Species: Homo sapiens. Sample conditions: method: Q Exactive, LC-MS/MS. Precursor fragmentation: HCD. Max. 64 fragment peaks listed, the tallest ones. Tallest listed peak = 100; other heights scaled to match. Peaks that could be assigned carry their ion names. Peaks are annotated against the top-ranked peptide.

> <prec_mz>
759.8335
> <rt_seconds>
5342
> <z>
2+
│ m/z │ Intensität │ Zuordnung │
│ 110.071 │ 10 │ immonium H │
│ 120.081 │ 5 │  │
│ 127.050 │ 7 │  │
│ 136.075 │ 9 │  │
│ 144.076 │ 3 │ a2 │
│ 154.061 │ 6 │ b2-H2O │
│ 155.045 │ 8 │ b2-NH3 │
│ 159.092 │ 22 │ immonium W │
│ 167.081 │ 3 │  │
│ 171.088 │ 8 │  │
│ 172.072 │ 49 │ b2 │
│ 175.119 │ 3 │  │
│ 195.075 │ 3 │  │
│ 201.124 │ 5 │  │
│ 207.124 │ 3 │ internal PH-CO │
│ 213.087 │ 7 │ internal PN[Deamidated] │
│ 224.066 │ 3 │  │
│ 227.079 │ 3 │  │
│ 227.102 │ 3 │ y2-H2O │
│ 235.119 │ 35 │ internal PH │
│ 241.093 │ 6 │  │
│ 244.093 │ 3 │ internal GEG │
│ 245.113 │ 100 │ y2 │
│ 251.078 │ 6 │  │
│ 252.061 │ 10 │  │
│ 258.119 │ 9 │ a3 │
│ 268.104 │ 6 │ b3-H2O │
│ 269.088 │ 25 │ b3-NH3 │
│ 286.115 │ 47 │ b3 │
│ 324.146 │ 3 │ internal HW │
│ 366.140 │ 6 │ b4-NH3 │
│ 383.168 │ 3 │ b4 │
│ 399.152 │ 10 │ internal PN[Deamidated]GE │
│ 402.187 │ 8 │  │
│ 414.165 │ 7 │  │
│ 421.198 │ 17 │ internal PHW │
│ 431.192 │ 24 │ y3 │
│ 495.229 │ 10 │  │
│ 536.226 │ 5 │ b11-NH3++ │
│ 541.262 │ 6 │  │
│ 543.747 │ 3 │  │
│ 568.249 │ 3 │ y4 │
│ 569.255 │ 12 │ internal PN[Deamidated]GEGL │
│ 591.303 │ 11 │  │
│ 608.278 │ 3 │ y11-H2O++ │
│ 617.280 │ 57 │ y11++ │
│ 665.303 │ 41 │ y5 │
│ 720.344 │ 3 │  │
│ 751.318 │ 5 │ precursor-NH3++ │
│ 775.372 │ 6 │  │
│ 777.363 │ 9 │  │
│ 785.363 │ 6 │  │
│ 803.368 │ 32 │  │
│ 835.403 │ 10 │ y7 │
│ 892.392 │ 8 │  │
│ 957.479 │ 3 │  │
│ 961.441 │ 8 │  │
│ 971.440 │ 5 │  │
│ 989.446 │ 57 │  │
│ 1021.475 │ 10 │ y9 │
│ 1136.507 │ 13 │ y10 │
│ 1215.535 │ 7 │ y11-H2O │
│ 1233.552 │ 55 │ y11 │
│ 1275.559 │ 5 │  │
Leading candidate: NGNPN[Deamidated]GEGLPHWPE - 0.99
Chemical formula: C66H91N19O23
Calculated mass: 1517.6535 Da
Mass error: -0.7 ppm
Protein: Liver carboxylesterase 1 (CES1, P23141)
Observed mass: 1517.652 Da
Residues whose order the peaks leave open: N1-G2, G6-E7, G8-L9, P13-E14